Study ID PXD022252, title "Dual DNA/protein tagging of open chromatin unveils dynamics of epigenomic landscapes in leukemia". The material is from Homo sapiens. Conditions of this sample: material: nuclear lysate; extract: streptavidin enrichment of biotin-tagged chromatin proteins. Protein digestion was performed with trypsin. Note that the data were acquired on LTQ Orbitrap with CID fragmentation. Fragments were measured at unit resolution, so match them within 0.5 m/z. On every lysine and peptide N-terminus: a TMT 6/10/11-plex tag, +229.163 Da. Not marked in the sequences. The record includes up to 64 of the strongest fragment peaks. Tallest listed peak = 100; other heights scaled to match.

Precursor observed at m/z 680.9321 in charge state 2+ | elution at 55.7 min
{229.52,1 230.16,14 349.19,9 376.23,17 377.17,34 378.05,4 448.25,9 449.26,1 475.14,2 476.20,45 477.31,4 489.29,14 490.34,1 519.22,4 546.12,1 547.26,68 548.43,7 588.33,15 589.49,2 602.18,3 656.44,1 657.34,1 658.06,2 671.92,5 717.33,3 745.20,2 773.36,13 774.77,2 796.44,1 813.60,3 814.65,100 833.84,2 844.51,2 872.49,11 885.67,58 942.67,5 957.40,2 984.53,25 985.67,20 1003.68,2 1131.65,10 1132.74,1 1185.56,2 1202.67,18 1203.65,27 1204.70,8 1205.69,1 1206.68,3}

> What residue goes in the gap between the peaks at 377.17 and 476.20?
Difference 99.03, in line with valine (V) (residue mass 99.07).

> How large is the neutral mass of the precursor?
M = (m/z − 1.00728) × 2 = 1359.850 Da.

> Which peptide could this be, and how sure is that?
FVAPEVLK 99%

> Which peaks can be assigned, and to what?
a1 349.19, y1 376.23, b1 377.17, b1 M+1 378.05, a2 448.25, b2 476.20, b2 M+1 477.31, y2 489.29, y2 M+1 490.34, a3 519.22, b3 547.26, b3 M+1 548.43, y3 588.33, y3 M+1 589.49, precursor-H2O++ 671.92, y4 717.33, b5 773.36, y5-H2O 796.44, y5 814.65, b6 872.49, y6 885.67, y7 984.53, y7 M+1 985.67

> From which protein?
Ribosomal protein S6 kinase alpha-1 (RPS6KA1, Q15418), residues 580 to 587 (shared; other genes: 2).

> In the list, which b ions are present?
b1, b2, b3, b5 and b6.

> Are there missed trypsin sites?
None were missed.

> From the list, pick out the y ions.
y1, y2, y3, y4, y5, y6 and y7.